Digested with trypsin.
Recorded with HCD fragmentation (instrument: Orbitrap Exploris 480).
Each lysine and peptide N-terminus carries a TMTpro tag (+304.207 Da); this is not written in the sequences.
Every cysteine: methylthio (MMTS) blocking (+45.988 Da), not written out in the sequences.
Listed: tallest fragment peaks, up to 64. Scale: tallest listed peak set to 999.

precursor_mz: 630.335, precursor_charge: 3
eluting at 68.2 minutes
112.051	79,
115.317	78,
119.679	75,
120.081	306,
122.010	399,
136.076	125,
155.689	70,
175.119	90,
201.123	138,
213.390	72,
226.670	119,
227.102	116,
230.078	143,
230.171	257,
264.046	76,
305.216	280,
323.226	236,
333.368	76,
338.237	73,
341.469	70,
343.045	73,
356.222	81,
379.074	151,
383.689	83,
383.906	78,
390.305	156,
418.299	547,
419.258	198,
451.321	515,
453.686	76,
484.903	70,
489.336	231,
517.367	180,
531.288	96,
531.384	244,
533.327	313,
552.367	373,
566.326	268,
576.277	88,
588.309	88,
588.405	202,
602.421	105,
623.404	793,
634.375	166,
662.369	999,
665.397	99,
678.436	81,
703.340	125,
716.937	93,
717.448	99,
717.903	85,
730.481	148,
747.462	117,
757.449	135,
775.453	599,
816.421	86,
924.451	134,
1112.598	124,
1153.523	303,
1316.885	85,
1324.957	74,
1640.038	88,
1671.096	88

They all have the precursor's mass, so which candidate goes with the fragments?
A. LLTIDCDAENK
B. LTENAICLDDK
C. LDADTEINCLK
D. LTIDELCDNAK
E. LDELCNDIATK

Result: E, LDELCNDIATK. Count of matched b and y ions: 3 for A, 2 for B, 3 for C, 3 for D and 9 for E.

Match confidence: 0.99
Peak annotations:
451.321	y1
552.367	y2
623.404	y3
418.299	b1
533.327	b2
662.369	b3
775.453	b4
924.451	b5
1153.523	b7
757.449	b4-H2O
390.305	a1
634.375	a3
747.462	a4
230.078	int(ND)
264.046	int(CN)
379.074	int(CND)
305.216	tag ion